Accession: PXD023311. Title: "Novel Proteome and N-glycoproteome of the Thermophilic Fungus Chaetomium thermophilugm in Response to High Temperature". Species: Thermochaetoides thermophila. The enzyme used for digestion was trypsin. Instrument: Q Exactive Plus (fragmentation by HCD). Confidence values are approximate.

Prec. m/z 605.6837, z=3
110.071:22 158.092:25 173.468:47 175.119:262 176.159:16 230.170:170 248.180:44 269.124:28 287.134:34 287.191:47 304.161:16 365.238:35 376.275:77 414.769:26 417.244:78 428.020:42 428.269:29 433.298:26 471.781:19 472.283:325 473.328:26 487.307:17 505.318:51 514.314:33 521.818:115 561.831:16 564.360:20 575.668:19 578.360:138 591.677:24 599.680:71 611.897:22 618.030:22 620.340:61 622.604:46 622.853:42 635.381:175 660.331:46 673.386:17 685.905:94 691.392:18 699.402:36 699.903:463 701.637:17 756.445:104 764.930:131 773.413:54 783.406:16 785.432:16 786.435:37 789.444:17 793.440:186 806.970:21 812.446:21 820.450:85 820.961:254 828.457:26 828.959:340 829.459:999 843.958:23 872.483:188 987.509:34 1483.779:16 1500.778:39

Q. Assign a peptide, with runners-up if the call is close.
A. (tmt)-GPSK(tmt)DVLNEIER
Certainty: 99%
Alternatives: nothing close

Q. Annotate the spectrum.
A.
y(1) 175.12
y(2) 304.16
y(3) 417.24
y(5) 660.33
y(6) 773.41
y(7) 872.48
y(8) 987.51
y(11)^2 764.93
b(1) 287.19
b(4)^2 414.77
b(5)^2 472.28
b(6)^2 521.82
b(7)^2 578.36
b(8)^2 635.38
b(9)^2 699.90
b(10)^2 756.45
b(11)^2 820.96
y(1)-NH3 158.09
y(2)-NH3 287.13
b(9)-NH3^2 691.39
b(11)-NH3^2 812.45
precursor-H2O^3 599.68
intact tag 230.17

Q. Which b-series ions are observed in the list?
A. b1, b4, b5, b6, b7, b8, b9, b10 and b11.

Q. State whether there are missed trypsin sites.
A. The number of missed sites is 1: after K4.